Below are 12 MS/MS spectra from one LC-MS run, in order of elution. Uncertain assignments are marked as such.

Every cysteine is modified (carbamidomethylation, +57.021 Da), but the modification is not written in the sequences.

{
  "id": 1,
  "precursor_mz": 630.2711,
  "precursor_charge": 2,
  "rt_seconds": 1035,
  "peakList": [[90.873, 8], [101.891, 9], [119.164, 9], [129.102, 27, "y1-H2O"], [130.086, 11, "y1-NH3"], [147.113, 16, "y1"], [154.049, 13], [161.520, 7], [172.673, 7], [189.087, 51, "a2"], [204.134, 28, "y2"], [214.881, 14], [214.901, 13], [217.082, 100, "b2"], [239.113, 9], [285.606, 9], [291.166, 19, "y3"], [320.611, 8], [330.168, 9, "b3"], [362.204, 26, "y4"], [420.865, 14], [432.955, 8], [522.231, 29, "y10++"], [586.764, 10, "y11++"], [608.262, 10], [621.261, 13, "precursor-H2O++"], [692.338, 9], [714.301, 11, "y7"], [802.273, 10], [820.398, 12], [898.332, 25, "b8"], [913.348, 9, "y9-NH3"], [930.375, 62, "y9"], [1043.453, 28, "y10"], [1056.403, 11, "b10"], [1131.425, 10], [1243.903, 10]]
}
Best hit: SEISENTDASGK + a sodium ion in place of a proton (+21.982 Da) (site open)
Estimated confidence: good, 90%

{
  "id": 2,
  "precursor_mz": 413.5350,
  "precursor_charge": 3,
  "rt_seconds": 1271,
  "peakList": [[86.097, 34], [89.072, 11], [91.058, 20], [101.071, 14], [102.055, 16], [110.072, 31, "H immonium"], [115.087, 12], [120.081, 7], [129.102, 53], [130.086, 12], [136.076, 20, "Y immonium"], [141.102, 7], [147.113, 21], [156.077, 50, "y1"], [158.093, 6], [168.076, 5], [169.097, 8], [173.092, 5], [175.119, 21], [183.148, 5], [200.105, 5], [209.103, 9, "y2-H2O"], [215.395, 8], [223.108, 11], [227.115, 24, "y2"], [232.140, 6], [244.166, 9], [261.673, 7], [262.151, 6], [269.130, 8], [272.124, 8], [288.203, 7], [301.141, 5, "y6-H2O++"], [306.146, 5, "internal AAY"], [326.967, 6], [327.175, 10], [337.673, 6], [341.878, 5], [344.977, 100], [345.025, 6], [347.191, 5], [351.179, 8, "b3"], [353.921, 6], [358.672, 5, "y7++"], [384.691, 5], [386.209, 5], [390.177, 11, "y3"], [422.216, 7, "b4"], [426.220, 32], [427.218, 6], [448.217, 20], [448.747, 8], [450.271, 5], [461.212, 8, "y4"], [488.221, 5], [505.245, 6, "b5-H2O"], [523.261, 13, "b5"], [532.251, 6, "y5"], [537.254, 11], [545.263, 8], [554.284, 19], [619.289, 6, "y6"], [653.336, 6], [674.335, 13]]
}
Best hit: VNHATPSAAYAH
Estimated confidence: firm, 99%

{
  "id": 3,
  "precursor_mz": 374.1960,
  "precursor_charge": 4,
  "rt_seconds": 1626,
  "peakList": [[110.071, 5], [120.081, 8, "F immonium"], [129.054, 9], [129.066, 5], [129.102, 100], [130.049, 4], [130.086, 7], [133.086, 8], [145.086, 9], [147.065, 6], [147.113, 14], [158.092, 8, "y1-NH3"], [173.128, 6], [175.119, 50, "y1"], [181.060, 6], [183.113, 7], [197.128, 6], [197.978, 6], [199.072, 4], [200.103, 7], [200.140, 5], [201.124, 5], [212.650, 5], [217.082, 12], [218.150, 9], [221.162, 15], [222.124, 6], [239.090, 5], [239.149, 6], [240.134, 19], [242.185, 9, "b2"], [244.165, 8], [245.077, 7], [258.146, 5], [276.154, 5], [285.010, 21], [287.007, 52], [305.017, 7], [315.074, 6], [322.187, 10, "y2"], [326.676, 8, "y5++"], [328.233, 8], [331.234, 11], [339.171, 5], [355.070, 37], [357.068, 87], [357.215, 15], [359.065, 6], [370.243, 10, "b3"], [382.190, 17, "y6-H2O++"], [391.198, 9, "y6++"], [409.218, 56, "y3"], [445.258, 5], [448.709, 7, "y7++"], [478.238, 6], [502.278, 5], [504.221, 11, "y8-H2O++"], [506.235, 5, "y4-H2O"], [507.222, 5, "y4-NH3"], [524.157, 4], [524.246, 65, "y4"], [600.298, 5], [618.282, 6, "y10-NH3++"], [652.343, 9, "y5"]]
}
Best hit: LKQVEDEKN[Deamidated]SFR
Estimated confidence: firm, 99%

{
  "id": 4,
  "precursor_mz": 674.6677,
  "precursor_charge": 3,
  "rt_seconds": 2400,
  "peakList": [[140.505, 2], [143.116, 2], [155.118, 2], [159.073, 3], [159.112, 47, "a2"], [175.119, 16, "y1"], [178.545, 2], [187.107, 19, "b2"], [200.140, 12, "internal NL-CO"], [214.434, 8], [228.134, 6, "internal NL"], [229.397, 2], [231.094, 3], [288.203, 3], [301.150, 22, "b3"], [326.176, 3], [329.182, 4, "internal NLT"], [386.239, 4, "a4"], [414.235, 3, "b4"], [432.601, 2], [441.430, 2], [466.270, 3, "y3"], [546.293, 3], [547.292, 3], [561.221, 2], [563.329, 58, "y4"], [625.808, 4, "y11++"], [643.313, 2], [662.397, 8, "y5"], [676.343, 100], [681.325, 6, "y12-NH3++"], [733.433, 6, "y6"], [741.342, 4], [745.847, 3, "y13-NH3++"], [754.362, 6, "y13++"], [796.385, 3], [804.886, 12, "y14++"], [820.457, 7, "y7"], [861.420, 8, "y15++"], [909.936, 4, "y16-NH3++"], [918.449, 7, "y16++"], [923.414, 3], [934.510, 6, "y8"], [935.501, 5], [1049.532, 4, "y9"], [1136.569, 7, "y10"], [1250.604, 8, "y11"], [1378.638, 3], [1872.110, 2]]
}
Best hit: SVNLTEQNSN[Deamidated]NSAVPYKR
Estimated confidence: fair, 70%
Other candidates: SVNLTEQNSNN[Deamidated]SAVPYKR, speculative, 25%
The fragments leave the site open.

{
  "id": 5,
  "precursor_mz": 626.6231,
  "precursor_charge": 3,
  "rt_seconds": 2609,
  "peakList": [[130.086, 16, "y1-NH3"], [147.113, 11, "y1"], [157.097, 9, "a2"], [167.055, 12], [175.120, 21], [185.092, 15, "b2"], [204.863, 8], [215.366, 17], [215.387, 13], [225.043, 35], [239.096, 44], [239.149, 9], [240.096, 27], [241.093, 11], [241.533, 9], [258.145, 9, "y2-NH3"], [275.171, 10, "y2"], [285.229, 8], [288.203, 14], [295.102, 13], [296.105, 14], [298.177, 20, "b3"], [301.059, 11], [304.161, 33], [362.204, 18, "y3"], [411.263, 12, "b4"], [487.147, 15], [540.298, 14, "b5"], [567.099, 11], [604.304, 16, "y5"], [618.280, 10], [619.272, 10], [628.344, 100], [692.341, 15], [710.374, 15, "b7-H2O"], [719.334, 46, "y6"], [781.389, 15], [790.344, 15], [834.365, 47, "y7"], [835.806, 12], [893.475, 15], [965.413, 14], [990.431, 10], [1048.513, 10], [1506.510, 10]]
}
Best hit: SPLIESTANMDN[Deamidated]NQSQK
Estimated confidence: good, 95%

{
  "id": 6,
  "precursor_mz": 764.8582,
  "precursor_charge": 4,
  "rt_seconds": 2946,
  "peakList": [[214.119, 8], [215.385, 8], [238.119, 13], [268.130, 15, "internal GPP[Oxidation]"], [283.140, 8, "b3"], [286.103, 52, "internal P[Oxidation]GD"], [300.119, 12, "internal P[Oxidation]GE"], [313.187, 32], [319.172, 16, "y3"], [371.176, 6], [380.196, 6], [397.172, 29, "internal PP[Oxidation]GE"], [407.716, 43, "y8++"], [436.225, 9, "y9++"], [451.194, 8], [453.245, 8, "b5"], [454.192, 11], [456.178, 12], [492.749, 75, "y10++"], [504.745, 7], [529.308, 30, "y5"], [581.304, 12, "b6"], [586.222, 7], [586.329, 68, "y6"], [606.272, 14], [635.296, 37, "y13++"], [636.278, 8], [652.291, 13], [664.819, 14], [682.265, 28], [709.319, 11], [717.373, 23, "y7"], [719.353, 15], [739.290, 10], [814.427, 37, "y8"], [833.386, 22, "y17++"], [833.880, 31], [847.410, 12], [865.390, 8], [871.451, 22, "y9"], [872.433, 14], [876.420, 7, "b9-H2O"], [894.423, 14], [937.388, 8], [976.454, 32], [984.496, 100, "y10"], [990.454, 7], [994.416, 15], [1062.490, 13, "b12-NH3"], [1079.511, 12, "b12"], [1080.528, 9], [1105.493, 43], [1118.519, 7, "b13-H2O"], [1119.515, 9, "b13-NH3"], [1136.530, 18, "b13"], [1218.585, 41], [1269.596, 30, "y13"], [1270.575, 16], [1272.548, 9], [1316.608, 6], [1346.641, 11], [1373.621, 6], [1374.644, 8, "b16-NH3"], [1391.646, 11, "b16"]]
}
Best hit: GPQGLQGQQGGAGPTGPP[Oxidation]GEP[Oxidation]GDP[Oxidation]GPMGPIGSR
Estimated confidence: speculative, 35%
Other candidates: another sequence or form, fair, 65%

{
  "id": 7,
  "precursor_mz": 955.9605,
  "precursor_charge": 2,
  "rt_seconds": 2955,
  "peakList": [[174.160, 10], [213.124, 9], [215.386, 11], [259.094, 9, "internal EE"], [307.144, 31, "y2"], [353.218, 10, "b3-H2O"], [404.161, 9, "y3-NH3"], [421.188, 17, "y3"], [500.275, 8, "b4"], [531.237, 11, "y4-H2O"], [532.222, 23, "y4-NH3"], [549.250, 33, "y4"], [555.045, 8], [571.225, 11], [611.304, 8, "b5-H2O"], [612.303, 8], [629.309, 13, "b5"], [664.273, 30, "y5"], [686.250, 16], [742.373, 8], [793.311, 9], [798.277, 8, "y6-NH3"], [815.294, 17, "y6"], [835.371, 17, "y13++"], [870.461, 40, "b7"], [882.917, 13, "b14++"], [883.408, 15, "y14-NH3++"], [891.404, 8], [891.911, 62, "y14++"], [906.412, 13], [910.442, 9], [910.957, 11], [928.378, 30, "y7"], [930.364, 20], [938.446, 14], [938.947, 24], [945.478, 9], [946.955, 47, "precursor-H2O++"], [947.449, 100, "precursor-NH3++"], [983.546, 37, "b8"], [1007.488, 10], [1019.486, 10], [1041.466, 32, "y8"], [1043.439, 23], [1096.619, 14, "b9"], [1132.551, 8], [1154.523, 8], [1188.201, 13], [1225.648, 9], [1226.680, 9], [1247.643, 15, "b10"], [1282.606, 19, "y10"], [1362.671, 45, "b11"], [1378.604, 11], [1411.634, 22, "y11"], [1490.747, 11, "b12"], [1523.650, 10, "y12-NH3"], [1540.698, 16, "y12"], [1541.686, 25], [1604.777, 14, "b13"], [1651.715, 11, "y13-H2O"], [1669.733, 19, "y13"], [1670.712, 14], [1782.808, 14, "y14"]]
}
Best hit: KLEEEQIILEDQNCK and a sodium ion in place of a proton (+21.982 Da), position not fixed by the fragments
Estimated confidence: good, 90%

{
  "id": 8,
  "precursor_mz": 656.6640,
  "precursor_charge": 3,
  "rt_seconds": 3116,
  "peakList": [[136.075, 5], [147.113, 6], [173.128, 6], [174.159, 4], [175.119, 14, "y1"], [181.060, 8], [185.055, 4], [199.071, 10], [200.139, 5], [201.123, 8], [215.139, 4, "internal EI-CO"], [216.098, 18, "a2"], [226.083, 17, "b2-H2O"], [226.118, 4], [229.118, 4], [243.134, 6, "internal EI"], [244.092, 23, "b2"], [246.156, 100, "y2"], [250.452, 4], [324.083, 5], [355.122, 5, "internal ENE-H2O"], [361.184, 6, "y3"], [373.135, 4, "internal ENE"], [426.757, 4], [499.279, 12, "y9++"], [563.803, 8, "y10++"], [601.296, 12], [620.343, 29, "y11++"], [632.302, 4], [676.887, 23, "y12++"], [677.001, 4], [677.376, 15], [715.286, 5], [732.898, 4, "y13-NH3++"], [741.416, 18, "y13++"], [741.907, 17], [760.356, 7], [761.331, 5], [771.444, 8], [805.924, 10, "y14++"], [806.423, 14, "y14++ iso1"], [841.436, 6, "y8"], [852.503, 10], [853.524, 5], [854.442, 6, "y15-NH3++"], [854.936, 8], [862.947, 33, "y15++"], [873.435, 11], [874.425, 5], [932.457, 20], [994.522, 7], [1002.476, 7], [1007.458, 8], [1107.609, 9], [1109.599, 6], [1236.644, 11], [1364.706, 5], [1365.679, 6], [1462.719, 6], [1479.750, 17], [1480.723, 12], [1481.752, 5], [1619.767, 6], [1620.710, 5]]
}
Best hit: NENEEILERPAQLAN[Deamidated]AR
Estimated confidence: firm, 99%

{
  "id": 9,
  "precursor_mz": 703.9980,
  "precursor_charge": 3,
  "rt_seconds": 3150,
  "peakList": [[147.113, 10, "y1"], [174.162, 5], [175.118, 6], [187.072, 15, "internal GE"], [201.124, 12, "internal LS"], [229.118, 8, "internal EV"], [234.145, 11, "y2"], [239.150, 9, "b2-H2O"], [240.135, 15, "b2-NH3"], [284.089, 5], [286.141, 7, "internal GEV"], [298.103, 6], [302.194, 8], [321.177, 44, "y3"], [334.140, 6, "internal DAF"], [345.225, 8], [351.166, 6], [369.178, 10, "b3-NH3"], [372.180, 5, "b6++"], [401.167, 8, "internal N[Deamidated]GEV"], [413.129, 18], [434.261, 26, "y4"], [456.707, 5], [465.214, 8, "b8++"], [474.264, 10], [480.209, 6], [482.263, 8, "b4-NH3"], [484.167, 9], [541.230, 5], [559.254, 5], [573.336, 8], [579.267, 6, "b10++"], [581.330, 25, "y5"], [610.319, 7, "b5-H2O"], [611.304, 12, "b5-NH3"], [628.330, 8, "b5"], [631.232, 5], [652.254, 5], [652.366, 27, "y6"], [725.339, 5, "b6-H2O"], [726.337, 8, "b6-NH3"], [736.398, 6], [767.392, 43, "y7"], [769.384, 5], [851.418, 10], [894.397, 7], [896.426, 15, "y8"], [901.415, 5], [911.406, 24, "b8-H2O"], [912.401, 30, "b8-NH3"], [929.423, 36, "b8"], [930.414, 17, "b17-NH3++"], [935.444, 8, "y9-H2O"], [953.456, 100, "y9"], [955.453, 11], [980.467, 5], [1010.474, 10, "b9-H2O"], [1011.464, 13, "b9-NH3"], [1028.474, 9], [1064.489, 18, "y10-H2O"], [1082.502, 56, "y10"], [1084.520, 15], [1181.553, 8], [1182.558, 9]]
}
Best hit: QKELEN[Deamidated]GEVEGEDAFLSSK
Estimated confidence: firm, 98%

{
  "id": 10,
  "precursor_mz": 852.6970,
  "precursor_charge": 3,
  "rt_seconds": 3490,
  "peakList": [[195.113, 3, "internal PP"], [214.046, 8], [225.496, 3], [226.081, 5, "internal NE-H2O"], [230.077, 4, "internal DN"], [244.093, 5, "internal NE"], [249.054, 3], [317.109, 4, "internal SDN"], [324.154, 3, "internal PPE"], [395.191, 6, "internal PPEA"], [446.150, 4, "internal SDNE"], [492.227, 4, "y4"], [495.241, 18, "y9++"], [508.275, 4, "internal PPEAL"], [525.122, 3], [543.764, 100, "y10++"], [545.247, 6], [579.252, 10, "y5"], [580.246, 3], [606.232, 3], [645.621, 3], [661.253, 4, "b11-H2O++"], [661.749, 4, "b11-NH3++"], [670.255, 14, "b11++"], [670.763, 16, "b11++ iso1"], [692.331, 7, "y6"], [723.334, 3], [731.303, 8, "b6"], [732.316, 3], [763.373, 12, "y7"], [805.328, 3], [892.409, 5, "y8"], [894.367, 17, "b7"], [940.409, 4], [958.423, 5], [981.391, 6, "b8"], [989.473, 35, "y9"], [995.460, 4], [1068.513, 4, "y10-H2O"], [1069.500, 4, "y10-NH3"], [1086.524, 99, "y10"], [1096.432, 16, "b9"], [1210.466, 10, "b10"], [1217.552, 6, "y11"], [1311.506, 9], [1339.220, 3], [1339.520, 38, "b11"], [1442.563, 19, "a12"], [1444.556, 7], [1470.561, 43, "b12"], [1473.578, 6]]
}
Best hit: SADRDWYSDNEMPPEALSQGCK
Estimated confidence: firm, 99%

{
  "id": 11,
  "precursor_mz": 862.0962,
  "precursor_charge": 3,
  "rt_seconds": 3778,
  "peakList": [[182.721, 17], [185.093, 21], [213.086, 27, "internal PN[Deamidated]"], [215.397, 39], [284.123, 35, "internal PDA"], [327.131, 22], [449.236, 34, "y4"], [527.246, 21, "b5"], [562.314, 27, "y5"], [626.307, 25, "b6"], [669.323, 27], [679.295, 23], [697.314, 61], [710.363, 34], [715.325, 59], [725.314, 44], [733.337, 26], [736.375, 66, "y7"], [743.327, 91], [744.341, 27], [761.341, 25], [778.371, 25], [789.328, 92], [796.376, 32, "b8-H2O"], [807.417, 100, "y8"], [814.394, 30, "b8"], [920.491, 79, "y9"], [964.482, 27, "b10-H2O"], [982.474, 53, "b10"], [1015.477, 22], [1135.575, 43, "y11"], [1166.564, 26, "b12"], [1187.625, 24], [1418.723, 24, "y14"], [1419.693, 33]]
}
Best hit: TPN[Deamidated]NVVSTPAPSPDASQLASSLSSQK
Estimated confidence: tentative, 50%
Other candidates: TPNN[Deamidated]VVSTPAPSPDASQLASSLSSQK, tentative, 40%; another sequence or form, speculative, 10%
The fragments leave the site open.

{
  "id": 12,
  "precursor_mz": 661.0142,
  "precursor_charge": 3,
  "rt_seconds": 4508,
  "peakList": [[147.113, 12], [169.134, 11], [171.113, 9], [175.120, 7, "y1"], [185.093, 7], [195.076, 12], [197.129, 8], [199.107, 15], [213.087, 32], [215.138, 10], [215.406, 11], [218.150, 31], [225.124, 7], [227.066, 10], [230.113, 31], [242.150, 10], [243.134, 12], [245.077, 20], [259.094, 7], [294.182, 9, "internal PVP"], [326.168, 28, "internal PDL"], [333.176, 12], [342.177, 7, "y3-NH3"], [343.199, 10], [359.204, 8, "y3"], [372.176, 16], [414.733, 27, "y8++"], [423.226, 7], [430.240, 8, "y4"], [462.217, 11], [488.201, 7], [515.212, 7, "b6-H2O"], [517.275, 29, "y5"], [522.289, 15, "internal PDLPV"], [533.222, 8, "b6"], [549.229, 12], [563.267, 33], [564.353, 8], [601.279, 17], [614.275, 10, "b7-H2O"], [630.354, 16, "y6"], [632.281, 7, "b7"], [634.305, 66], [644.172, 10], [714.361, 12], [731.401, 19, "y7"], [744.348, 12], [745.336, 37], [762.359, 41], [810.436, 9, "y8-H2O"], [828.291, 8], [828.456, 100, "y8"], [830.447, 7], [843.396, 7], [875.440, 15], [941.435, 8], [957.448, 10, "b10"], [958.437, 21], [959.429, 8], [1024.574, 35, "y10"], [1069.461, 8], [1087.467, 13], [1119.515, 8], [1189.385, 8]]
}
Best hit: GSSDSVVPDLPVPTISAPSR
Estimated confidence: firm, 99%

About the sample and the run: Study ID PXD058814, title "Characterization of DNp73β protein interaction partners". Source organism: Homo sapiens. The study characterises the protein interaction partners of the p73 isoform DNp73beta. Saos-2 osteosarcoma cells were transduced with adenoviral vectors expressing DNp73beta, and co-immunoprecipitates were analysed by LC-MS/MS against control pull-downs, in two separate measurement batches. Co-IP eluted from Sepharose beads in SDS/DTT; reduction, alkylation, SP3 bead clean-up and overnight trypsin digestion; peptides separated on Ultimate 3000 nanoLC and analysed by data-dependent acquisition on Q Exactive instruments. Conditions of this sample: strain: Saos-2; material: cells; extract: co-immunoprecipitate. Protease for the digest: trypsin. Peptides were fragmented with HCD and the spectra were recorded on Q Exactive HF.